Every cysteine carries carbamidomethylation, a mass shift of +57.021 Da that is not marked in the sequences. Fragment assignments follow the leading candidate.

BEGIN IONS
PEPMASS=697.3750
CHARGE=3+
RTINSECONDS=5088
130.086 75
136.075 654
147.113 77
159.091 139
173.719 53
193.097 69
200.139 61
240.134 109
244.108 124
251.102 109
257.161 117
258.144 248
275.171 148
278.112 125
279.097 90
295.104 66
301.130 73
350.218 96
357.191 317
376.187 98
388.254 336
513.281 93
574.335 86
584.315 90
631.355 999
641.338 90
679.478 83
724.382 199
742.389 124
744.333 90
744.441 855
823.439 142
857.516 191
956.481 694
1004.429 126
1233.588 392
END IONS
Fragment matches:
147.113	y1 +K
275.171	y2 +Q
388.254	y3 +L
574.335	y4 +W
631.355	y5 +G
744.441	y6 +L
857.516	y7 +I
350.218	b3 +LVH
513.281	b4 +Y
584.315	b5 +A
641.338	b6 +G
742.389	b7 +T
956.481	b9 +VD
1233.588	b11 +YN
130.086	y1-NH3
257.161	y2-H2O
258.144	y2-NH3
724.382	b7-H2O
823.439	b8-H2O
244.108	int(GW)
251.102	int(DY-CO)
278.112	int(YN)
279.097	int(DY)
301.130	int(HY)
357.191	int(LGW)
136.075	immonium Y
159.091	immonium W
Top hit: LVHYAGTVDYNILGWLQK [high, 99%]
Molecular formula: C99H148N24O26
Matched intensity: 90%
Bonds covered: 13 of 17
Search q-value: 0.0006
Observed mass: 2089.103 Da
Specificity: one end was not made by the enzyme
Stretches of unproven order: L1-H3, V8-D9, Y10-N11

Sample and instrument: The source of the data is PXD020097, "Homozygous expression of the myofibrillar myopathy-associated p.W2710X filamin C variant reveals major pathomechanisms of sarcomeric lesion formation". The sample analysed here came from Mus musculus. Conditions of this sample: material: soleus muscle fiber sarcoplasm, laser-microdissected; extract: tryptic digest. Digestion of the proteins employed trypsin. Instrument for these spectra: Q Exactive.